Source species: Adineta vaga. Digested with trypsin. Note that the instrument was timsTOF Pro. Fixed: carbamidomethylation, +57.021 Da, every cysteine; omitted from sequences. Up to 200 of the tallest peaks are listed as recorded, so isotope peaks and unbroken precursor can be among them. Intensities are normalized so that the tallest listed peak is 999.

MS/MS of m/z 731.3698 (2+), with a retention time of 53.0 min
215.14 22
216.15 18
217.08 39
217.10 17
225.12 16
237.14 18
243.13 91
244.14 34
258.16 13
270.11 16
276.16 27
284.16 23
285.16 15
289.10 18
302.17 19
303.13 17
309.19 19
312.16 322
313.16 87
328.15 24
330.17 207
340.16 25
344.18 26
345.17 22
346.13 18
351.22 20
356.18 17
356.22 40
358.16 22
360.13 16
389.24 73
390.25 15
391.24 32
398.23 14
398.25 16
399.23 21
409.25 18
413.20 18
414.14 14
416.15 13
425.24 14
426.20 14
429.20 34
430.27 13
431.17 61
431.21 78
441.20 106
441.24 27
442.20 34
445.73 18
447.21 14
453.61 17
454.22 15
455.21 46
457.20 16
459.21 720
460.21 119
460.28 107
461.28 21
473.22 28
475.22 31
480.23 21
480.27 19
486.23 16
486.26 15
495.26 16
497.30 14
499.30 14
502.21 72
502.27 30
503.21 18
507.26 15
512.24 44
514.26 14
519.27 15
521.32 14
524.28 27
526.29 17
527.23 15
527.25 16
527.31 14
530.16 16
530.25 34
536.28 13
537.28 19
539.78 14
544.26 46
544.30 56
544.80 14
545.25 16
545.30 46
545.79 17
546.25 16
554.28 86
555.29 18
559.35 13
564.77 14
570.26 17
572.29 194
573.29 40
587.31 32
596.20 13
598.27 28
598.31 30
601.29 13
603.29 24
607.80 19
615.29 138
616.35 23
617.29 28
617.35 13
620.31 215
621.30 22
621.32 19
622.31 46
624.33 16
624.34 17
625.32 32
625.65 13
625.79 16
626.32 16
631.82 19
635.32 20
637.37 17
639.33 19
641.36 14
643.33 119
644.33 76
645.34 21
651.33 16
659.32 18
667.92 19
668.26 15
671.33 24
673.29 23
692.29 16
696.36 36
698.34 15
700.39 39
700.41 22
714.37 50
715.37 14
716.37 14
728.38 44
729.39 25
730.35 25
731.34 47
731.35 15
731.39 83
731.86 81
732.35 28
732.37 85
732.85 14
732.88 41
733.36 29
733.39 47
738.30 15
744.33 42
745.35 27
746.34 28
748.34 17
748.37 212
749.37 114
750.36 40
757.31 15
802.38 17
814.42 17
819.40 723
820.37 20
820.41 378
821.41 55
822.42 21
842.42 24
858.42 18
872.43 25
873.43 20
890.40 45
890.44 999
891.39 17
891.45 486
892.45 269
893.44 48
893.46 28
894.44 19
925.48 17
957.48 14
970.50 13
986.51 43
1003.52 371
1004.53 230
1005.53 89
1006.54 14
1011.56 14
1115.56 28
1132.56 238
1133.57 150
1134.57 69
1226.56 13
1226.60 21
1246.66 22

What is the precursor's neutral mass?
Taking the proton mass 1.00728 off the m/z and then multiplying by 2 gives 1460.725 Da.

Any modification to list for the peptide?
Negative.

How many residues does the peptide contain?
A total of 13 residues.

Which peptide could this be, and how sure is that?
DTLEIAAQCAIEK
Est. probability: 0.99

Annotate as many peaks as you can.
| m/z | ion |
|---|---|
| 276.16 | y2 |
| 389.24 | y3 |
| 460.28 | y4 |
| 620.31 | y5 |
| 748.37 | y6 |
| 819.40 | y7 |
| 890.44 | y8 |
| 1003.52 | y9 |
| 502.27 | y9²⁺ |
| 1132.56 | y10 |
| 217.08 | b2 |
| 330.17 | b3 |
| 459.21 | b4 |
| 572.29 | b5 |
| 643.33 | b6 |
| 714.37 | b7 |
| 842.42 | b8 |
| 603.29 | y5-NH3 |
| 802.38 | y7-NH3 |
| 872.43 | y8-H2O |
| 873.43 | y8-NH3 |
| 986.51 | y9-NH3 |
| 1115.56 | y10-NH3 |
| 312.16 | b3-H2O |
| 441.20 | b4-H2O |
| 554.28 | b5-H2O |
| 625.32 | b6-H2O |
| 696.36 | b7-H2O |
| 302.17 | a3 |
| 431.21 | a4 |
| 544.30 | a5 |
| 215.14 | internal TL |
| 225.12 | internal LE-H2O |
| 243.13 | internal LE |
| 289.10 | internal QC |
| 344.18 | internal TLE |
| 356.22 | internal LEI |
| 431.17 | internal AAQC |
| 473.22 | internal QCAI |
| 244.14 | internal LE 13C |
| 313.16 | b3-H2O 13C |
| 390.25 | y3 13C |
| 442.20 | b4-H2O 13C |
| 460.21 | b4 13C |
| 461.28 | y4 13C |
| 555.29 | b5-H2O 13C |
| 573.29 | b5 13C |
| 626.32 | b6-H2O 13C |
| 644.33 | b6 13C |
| 645.34 | b6 13C2 |
| 715.37 | b7 13C |
| 749.37 | y6 13C |
| 820.41 | y7 13C |
| 821.41 | y7 13C2 |
| 822.42 | y7 13C3 |
| 891.45 | y8 13C |
| 892.45 | y8 13C2 |
| 1004.53 | y9 13C |
| 1005.53 | y9 13C2 |
| 1133.57 | y10 13C |
| 1134.57 | y10 13C2 |

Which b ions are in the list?
b2, b3, b4, b5, b6, b7 and b8.

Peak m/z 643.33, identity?
Identity of m/z 643.33: b6 - the first 6 residues (DTLEIA), charge 1+.

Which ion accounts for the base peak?
m/z 890.44 = y8; the last 8 residues (AAQCAIEK), charge 1+.

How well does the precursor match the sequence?
+4.8 ppm, based on a calculated m/z of 731.3663.